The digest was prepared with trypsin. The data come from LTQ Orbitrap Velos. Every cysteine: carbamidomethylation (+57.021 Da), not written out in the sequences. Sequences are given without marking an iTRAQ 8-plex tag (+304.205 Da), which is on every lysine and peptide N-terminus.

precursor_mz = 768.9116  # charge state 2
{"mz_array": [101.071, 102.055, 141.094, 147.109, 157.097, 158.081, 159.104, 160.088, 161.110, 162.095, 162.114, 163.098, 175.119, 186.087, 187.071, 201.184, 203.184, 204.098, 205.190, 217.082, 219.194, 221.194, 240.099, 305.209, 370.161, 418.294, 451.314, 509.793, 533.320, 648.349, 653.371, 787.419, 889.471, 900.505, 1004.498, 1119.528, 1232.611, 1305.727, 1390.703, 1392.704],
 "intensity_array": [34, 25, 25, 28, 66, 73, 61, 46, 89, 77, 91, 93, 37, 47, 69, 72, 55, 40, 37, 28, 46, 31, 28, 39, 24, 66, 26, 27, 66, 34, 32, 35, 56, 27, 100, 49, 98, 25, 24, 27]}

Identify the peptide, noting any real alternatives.
IDDRITVSEQG
Reliability: very strong

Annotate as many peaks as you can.
1004.498 y9
187.071 y2-NH3
533.320 b2
418.294 b1
889.471 y8
1119.528 y10
186.087 y2-H2O
204.098 y2
305.209 tag ion
787.419 b4-NH3
648.349 b3
101.071 immonium Q
509.793 b6++
900.505 b5-NH3
102.055 immonium E

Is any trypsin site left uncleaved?
1 missed: after R4.